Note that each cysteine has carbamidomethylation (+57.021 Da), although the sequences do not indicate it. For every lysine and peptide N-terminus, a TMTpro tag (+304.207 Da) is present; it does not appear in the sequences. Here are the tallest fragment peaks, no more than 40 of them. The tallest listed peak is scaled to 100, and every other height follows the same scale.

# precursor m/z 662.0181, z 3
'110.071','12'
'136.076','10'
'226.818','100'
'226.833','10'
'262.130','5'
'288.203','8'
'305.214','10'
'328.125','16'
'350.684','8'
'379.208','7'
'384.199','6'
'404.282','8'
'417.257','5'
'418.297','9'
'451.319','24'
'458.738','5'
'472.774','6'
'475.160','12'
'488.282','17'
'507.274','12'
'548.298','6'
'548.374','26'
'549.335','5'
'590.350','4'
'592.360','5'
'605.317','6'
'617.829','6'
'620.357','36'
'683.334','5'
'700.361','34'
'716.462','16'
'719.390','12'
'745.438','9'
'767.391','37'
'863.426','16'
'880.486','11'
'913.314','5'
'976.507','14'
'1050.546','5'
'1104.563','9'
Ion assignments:
  288.203 y2
  488.282 y4
  700.361 y6
  350.684 y6++
  863.426 y7
  976.507 y8
  1104.563 y9
  507.274 b2
  620.357 b3
  767.391 b4
  683.334 y6-NH3
  592.360 a3
  136.076 immonium Y
  305.214 intact tag
Sequence: DSLM[Oxidation]LQLYPDAELR
ID confidence: high, 99%
Mods: oxidation on M4
Elemental formula: C81[13C]7H143N19[15N]2O28S
Calculated monoisotopic mass: 1983.0308 Da
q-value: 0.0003
Precursor neutral mass: 1983.032 Da
Residues the ladder does not order: D1-S2, P9-D10, A11-E12, L13-R14

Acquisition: Protein digestion was performed with trypsin. Spectrometer: Orbitrap Fusion Lumos.